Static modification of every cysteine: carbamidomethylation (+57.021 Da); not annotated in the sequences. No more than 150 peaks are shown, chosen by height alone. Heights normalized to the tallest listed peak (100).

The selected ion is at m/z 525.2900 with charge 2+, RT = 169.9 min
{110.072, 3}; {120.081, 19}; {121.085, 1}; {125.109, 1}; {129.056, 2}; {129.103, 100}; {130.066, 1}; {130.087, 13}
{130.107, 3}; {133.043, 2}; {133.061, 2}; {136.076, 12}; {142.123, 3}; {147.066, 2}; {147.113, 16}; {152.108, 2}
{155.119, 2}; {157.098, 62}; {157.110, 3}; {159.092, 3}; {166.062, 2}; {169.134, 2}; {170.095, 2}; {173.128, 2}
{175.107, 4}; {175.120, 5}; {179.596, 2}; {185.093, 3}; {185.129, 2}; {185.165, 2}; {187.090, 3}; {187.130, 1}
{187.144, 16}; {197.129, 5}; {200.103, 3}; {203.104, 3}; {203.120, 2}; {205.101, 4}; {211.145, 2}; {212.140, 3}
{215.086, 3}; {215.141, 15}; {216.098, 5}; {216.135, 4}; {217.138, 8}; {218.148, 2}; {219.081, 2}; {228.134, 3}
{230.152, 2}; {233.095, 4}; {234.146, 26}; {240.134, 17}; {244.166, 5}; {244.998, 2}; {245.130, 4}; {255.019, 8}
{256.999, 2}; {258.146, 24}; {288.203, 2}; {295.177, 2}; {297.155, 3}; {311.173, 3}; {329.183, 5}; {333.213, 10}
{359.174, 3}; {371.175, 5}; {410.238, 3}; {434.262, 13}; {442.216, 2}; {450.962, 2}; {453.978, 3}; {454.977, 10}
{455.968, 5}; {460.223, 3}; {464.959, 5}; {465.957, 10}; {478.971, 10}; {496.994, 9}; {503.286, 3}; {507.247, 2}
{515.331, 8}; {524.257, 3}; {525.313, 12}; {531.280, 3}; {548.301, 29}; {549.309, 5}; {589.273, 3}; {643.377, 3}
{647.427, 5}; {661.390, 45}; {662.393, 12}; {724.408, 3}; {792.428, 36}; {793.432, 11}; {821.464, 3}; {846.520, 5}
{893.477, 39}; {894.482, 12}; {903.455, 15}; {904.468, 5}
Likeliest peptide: (+43.01)-LTMLNTVSK
Match confidence: 99%
Competing matches: none
Theoretical neutral mass: 1048.5587 Da; Bonds covered: 8 of 8; Source protein: Endophilin-A2 (SH3GL1, Q99961); Residues: 68-76; Species: Homo sapiens; Precursor neutral mass: 1048.565 Da
Peak annotations: y1 147.11, y2 234.15, y3 333.21, y4 434.26, y5 548.30, y6 661.39, y7 792.43, y8 893.48, b1 157.10, b2 258.15, b8 903.46, y1-NH3 130.09, y2-H2O 216.14, y5-NH3 531.28, y6-H2O 643.38, b2-H2O 240.13, b3-H2O 371.18, a1 129.10, a2 230.15, int(TM-CO) 205.10, int(TM-H2O) 215.09, int(NT) 216.10, int(ML-CO) 217.14, int(LN) 228.13, int(TM) 233.10, int(ML) 245.13, int(LNT-H2O) 311.17, int(LNT) 329.18, int(MLN) 359.17, int(TMLN) 460.22, a1 isotope 130.11, y5 isotope 549.31, y6 isotope 662.39, y7 isotope 793.43, y8 isotope 894.48

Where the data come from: Sample: Homo sapiens. The protease here was trypsin. Peptides were fragmented with HCD.